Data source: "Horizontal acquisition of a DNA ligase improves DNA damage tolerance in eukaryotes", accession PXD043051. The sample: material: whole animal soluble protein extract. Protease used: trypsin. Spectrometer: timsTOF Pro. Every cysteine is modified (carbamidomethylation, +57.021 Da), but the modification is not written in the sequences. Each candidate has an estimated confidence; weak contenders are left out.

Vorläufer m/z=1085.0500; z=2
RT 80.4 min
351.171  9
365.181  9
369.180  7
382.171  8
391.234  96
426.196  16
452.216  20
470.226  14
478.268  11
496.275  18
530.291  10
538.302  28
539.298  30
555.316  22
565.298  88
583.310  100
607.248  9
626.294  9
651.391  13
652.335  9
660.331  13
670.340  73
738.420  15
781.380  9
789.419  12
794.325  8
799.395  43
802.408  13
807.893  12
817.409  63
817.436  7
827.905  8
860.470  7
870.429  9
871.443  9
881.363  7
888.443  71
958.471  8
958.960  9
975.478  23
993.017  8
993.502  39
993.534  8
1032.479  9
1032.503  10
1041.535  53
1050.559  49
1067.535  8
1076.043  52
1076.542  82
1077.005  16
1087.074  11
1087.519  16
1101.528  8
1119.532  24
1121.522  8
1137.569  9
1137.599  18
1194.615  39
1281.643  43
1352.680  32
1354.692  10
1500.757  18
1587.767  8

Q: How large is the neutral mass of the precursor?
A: 2168.085 Da, where the mass equals 2 times (m/z − 1.00728).

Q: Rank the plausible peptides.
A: SPPSTISFASGSPNTSLFPFK (99%)

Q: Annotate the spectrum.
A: b6 = 583.310 | y3 = 391.234 | b6-H2O = 565.298 | p-NH3^2 = 1076.542 | b7 = 670.340 | b9 = 888.443 | b8 = 817.409 | y20^2 = 1041.535 | p-H2O^2 = 1076.043 | y9 = 1050.559 | y12 = 1281.643 | b8-H2O = 799.395 | y11 = 1194.615 | y13 = 1352.680 | y4 = 538.302 | b12 = 1119.532 | b10 = 975.478 | a6 = 555.316 | b5-H2O = 452.216 | y10 = 1137.599 | internal PPSTI = 496.275 | y6 = 738.420 | b5 = 470.226 | y5 = 651.391 | internal PNTSLF = 660.331 | a8 = 789.419 | b11 = 1032.503 | b4-H2O = 351.171 | b7-H2O = 652.335 | b9-H2O = 870.429 | y19^2 = 993.017 | b12-H2O = 1101.528 | b4 = 369.180

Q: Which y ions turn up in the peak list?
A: y3, y4, y5, y6, y9, y10, y11, y12, y13, y19 and y20.

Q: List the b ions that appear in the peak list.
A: b4, b5, b6, b7, b8, b9, b10, b11 and b12.

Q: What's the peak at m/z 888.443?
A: m/z 888.443 = b9; the first 9 residues (SPPSTISFA), charge 1+.

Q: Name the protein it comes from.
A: Aminotransferase class I/classII domain-containing protein (XAT740_LOCUS20708, A0A814SF59, Adineta ricciae), residues 212 to 232; number of other genes with the same peptide: 3.